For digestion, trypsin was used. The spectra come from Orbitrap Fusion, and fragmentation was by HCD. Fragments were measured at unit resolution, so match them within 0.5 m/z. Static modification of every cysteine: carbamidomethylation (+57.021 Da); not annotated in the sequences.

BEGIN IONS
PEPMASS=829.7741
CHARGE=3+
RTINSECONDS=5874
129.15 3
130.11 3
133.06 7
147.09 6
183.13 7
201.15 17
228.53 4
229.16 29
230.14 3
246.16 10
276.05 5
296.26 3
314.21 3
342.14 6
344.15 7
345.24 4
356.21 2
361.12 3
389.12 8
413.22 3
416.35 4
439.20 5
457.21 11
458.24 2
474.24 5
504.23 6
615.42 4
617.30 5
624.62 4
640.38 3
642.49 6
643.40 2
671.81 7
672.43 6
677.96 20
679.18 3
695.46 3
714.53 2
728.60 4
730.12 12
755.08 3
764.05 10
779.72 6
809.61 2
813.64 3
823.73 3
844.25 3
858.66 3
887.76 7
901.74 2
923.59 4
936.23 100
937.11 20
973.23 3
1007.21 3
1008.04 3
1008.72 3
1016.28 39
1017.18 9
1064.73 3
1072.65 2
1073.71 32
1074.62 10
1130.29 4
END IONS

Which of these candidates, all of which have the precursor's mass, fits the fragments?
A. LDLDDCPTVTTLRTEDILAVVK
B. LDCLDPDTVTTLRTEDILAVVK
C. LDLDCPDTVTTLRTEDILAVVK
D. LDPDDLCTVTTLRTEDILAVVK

C. Matches (b and y ions) = 15 for A, 16 for B, 19 for C and 11 for D.

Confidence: secure, 99%
Ion assignments: [(147.09, "y1"), (201.15, "a2"), (229.16, "b2 or y2-NH3"), (246.16, "y2"), (314.21, "a3"), (342.14, "b3"), (416.35, "y4"), (439.20, "b4-H2O"), (457.21, "b4"), (458.24, "b4 isotope"), (617.30, "b5"), (642.49, "y6"), (643.40, "y6 isotope"), (677.96, "y18 3+"), (730.12, "y13 2+"), (923.59, "b16 2+"), (936.23, "y17 2+"), (1016.28, "y18 2+"), (1073.71, "y19 2+")]